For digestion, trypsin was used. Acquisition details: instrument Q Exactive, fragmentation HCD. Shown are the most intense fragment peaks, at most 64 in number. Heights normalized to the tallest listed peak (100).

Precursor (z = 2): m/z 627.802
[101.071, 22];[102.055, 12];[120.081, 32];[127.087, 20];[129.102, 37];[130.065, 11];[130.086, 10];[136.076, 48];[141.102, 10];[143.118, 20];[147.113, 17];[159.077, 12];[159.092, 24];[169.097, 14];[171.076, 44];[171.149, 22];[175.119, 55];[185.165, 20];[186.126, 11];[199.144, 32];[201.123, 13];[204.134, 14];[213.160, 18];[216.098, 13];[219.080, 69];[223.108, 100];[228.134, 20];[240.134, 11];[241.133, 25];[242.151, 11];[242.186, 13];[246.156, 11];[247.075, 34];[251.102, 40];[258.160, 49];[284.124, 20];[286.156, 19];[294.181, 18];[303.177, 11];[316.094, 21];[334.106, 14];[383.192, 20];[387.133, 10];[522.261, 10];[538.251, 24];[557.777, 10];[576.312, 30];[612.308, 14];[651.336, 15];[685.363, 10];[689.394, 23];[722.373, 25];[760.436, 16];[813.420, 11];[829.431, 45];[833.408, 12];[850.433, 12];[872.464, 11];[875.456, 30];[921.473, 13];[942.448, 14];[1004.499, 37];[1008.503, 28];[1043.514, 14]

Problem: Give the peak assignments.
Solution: 175.119 (y1 +R), 576.312 (y5), 689.394 (y6 +I), 760.436 (y7 +A), 875.456 (y8 +D), 1004.499 (y9 +E), 251.102 (b2 +SY), 223.108 (a2), 102.055 (E immonium), 136.076 (Y immonium)

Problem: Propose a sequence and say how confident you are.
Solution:
- SYEDAINSLSR: 99%

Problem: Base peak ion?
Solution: For m/z 223.108, the assignment is a2: the first 2 residues (SY), charge 1+, minus CO.

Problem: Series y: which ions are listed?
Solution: y1, y5, y6, y7, y8 and y9.